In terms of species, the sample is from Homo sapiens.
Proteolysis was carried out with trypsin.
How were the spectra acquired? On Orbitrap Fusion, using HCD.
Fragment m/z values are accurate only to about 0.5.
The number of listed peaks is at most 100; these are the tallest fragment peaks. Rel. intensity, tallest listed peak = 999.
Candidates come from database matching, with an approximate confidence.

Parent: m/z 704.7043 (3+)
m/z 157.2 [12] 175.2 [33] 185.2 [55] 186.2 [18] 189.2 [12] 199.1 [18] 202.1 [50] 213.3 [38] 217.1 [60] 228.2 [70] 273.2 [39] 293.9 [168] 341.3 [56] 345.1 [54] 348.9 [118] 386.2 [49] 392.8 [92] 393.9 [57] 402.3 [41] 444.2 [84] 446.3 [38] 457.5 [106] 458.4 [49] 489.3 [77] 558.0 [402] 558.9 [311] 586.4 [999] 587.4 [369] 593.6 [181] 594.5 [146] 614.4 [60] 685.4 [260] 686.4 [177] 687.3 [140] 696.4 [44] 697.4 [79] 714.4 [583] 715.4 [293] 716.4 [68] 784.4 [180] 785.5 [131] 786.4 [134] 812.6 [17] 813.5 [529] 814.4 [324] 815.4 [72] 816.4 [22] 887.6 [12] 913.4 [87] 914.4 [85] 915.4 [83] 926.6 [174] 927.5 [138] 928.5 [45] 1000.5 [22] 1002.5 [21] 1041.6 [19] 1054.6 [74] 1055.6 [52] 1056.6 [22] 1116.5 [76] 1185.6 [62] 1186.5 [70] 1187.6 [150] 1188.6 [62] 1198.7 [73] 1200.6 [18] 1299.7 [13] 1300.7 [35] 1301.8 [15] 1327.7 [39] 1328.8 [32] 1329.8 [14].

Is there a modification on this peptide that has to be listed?
Modifications to report: none.

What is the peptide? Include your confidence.
VGPSAMRLEDEAAAQALIGGR
Probability: 90%
Other contenders: none

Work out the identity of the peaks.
{"y1 +R": 175.2, "y4 +IGG": 402.3, "y6 +AL": 586.4, "y6^2": 293.9, "y7 +Q": 714.4, "y13": 1300.7, "b4": 341.3, "b11": 1185.6, "b11^2": 593.6, "b13 +AA": 1327.7, "y7-H2O": 696.4, "y7-NH3": 697.4, "a8": 784.4, "a9": 913.4, "y6 iso1": 587.4, "y7 iso1": 715.4, "y13 iso1": 1301.8, "b13 iso1": 1328.8}

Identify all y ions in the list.
y1, y4, y6, y7 and y13.

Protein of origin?
Protein disulfide-isomerase A2 (PDIA2, Q13087), residues 151 to 171.

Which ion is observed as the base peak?
You are looking at y6 at m/z 586.4, which corresponds to the last 6 residues (ALIGGR), charge 1+.

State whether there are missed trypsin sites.
Count: 1. Location: after R7.